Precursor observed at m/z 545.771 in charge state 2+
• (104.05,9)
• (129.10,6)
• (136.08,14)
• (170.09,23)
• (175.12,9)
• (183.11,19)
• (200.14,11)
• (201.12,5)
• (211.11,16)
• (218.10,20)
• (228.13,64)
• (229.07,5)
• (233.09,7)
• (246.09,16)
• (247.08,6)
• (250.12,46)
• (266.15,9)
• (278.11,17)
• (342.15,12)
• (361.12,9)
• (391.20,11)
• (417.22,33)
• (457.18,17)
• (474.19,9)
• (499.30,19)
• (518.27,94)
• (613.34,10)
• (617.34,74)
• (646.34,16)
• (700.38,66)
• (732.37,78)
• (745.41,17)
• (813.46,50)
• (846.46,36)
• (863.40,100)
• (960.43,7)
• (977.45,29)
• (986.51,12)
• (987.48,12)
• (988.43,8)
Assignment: LNMDVTGNAR
Conf.: 0.99
Other contenders: none in contention
Molecular formula: C43H75N15O16S
Monoisotopic mass: 1089.5237 Da
Share of listed intensity explained: 62%
Cleavages seen: 7 of 9
From protein: Modulator of DNA gyrase (MMP1488, Q6LX64)
Residues: 326-335
Species: Methanococcus maripaludis
Precursor neutral mass: 1089.527 Da
Stretches of unproven order: G7-A9
Peaks accounted for: [(104.05, "imm M"), (175.12, "y1+"), (183.11, "VT-H2O internal"), (200.14, "a2+"), (201.12, "VT internal"), (211.11, "b2-NH3+"), (218.10, "NM-CO internal"), (228.13, "b2+"), (246.09, "NM internal"), (247.08, "MD internal"), (342.15, "b3-NH3+"), (361.12, "NMD internal"), (417.22, "y4+"), (457.18, "b4-NH3+"), (518.27, "y5+"), (617.34, "y6+"), (732.37, "y7+"), (863.40, "y8+"), (960.43, "y9-NH3+"), (977.45, "y9+")]

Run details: The study's record names Nitratidesulfovibrio vulgaris str. Hildenborough and Methanococcus maripaludis S2. The study examines how membrane proteins change when the methanogenic archaeon Methanococcus maripaludis grows in syntrophic coculture with the bacterium Desulfovibrio vulgaris. Monocultures of each partner and cocultures were grown anaerobically in CCMA medium to stationary phase, in 5 biological replicates each, and analysed by label-free proteomics. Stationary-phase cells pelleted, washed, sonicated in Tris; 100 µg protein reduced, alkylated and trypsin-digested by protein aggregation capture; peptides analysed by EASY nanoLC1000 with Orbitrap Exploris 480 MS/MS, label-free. Sample conditions: treatment: monoculture; material: whole cells; medium: CCMA medium, anaerobic, 37 °C; time: stationary phase. The digest was prepared with trypsin. Peptides were fragmented with HCD and the spectra were recorded on Orbitrap Exploris 480.